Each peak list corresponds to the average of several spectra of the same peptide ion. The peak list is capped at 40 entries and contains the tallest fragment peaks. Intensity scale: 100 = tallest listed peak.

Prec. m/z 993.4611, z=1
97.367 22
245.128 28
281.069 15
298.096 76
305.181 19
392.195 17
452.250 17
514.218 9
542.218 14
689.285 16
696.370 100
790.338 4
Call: C[Carbamidomethyl]HPFFTGK (prob. 99%)
Modified residues: carbamidomethylation on C1; Theoretical neutral mass: 992.4538 Da; Bond coverage: 4 of 7; Protein match: Large ribosomal subunit protein bL31 (rpmE, P0A7M9); Taxon: Escherichia coli; Order taken from the database: C1-H2, P3-F4, G7-K8
Peak identities: {"y_3+": 305.18, "y_4+": 452.25, "y_6+": 696.37, "b_2+": 298.10, "b_4+": 542.22, "b_5+": 689.29, "b_6+": 790.34, "a_4+": 514.22, "internal PF": 245.13, "internal PFF": 392.20}

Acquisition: Organism of origin: Escherichia coli. Fragmentation used: HCD.